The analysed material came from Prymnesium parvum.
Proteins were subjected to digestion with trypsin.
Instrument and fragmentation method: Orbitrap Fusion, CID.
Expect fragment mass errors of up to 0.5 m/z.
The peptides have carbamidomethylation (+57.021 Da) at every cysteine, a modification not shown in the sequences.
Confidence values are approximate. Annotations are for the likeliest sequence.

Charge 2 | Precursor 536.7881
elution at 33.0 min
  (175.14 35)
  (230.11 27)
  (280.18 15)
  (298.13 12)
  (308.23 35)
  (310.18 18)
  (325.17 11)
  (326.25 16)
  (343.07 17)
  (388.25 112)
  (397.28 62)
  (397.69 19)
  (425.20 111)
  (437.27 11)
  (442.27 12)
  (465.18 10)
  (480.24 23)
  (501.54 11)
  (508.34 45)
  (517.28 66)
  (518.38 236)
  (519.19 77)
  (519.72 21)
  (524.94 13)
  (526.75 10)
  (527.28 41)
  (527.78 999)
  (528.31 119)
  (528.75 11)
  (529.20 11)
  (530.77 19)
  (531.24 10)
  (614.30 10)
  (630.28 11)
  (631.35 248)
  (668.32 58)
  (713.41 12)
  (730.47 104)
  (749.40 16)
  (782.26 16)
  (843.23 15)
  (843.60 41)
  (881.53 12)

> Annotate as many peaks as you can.
175.14 y1 +R | 388.25 y4 +GGV | 517.28 y5 +E | 631.35 y6 +N | 730.47 y7 +V | 843.60 y8 +I | 230.11 b2 +QT | 425.20 b4-17 | 668.32 b6-17 | 527.78 prec-18^2

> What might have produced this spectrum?
QTIVNEGGVR (0.99)

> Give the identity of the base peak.
The peak at m/z 527.78 comes from prec-18^2, that is, the whole peptide after loss of water.

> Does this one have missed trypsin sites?
None present.

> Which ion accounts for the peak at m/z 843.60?
The annotation at m/z 843.60 is y8, which stands for the last 8 residues (IVNEGGVR), charge 1+.